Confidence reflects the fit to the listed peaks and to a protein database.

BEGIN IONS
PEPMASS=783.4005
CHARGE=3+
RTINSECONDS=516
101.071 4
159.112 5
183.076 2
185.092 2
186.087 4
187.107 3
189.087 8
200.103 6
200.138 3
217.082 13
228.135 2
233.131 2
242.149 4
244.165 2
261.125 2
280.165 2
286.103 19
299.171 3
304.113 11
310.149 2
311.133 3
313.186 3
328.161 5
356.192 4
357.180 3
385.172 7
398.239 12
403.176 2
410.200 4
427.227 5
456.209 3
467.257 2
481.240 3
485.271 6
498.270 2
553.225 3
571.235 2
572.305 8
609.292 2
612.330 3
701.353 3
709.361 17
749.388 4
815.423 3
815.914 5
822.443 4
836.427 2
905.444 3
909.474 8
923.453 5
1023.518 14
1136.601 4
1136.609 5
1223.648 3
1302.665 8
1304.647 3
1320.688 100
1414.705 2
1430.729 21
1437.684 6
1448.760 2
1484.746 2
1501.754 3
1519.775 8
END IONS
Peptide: SESVANLQAQPSLNSIHSSPGPK
Confidence: high
Modified residues: none | Molecular formula: C99H162N30O36 | Matched intensity: 87% | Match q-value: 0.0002 | Neutral mass: 2347.180 Da
Fragment assignments: 1320.688 is y13, 1430.729 is y14-H2O, 286.103 is b3-H2O, 709.361 is y7, 1023.518 is y10, 217.082 is b2, 398.239 is y4, 304.113 is b3, 1302.665 is y13-H2O, 572.305 is y6, 189.087 is a2, 1519.775 is y15, 909.474 is y9, 385.172 is b4-H2O, 485.271 is y5, 200.103 is int(QA), 328.161 is int(QAQ), 923.453 is b18-H2O(2+), 815.914 is y16-NH3(2+), 1136.609 is y11, 427.227 is int(ANLQ), 159.112 is int(SV-CO), 186.087 is int(AN), 101.071 is imm(Q), 242.149 is int(LQ), 356.192 is int(NLQ), 822.443 is y8, 299.171 is int(ANL), 187.107 is int(SV), 1501.754 is y15-H2O, 612.330 is y12(2+), 456.209 is b5-H2O, 1223.648 is y12, 701.353 is b7, 200.138 is int(NL-CO), 313.186 is int(LQA), 815.423 is y16-H2O(2+), 571.235 is b6-NH3, 228.135 is int(NL), 1448.760 is y14, 403.176 is b4, 467.257 is y5-H2O, 244.165 is y2, 185.092 is int(PS)

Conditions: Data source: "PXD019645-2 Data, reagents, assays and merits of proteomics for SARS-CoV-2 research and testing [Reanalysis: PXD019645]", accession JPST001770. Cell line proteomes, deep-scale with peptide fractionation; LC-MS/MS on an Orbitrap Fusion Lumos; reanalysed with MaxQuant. Proteolysis was carried out with trypsin. Acquired on Orbitrap Fusion Lumos.